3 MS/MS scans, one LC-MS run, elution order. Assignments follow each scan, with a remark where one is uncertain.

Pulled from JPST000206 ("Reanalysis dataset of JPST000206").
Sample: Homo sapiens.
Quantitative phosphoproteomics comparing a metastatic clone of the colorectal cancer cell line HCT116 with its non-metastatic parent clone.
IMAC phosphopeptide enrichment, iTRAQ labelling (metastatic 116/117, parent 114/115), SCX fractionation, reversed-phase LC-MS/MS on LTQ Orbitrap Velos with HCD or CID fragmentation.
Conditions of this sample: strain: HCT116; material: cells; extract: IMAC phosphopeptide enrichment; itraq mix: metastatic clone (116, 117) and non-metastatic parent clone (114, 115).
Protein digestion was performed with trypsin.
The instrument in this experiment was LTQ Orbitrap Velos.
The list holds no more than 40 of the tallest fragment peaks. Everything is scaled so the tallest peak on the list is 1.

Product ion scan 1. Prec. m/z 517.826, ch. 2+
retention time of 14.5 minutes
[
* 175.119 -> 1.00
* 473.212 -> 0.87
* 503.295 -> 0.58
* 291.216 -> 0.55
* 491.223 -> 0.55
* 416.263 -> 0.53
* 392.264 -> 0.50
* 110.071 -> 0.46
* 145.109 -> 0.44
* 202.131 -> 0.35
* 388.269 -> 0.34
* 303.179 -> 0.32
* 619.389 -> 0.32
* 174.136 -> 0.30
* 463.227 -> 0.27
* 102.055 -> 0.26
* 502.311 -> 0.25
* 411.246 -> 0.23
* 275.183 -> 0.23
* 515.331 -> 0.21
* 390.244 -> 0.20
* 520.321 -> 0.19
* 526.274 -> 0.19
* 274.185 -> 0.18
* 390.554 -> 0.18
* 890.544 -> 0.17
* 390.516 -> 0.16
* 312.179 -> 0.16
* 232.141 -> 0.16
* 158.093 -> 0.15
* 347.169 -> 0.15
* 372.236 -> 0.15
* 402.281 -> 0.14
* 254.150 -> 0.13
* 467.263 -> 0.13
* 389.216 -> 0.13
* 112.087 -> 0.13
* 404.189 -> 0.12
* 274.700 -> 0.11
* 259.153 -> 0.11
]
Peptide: [+144.1021]-GTLVQTK[+144.1021] (probable)
Fragment annotation: 145.109 -> whole tag, 174.136 -> a1, 202.131 -> b1, 274.185 -> y1-NH3, 275.183 -> a2, 291.216 -> y1, 303.179 -> b2, 388.269 -> a3, 392.264 -> y2, 416.263 -> b3, 502.311 -> y3-H2O, 503.295 -> y3-NH3, 515.331 -> b4, 520.321 -> y3, 619.389 -> y4

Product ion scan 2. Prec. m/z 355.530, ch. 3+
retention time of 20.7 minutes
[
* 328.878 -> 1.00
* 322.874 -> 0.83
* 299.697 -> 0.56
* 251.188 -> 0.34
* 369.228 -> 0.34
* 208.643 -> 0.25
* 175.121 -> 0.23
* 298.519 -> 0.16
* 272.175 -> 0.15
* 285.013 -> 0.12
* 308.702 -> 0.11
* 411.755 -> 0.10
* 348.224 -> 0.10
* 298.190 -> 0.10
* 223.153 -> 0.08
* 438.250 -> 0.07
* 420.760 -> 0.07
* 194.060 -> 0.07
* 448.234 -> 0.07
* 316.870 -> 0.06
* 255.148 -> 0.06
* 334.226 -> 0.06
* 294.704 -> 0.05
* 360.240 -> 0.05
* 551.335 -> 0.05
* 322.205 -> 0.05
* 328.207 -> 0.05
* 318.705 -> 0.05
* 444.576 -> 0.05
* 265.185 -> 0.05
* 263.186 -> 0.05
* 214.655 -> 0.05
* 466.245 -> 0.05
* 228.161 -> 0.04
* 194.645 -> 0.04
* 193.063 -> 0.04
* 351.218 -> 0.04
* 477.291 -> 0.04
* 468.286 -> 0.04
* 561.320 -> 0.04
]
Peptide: no peptide assigned

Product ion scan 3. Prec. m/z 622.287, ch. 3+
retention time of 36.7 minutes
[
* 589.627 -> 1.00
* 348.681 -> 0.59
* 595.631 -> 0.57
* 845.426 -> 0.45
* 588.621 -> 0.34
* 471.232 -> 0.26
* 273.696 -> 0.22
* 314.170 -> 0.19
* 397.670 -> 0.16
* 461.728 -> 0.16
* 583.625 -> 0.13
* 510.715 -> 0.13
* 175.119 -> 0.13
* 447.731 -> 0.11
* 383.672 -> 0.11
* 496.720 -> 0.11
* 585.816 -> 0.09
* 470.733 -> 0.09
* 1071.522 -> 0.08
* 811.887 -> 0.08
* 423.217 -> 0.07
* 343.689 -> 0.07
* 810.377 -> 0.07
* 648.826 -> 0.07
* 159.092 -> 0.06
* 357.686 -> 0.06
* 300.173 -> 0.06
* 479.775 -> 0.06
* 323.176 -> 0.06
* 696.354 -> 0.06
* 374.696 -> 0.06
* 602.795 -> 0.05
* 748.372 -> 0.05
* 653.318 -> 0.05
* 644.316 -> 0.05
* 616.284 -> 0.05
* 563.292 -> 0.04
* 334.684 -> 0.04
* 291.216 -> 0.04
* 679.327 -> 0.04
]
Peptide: unidentified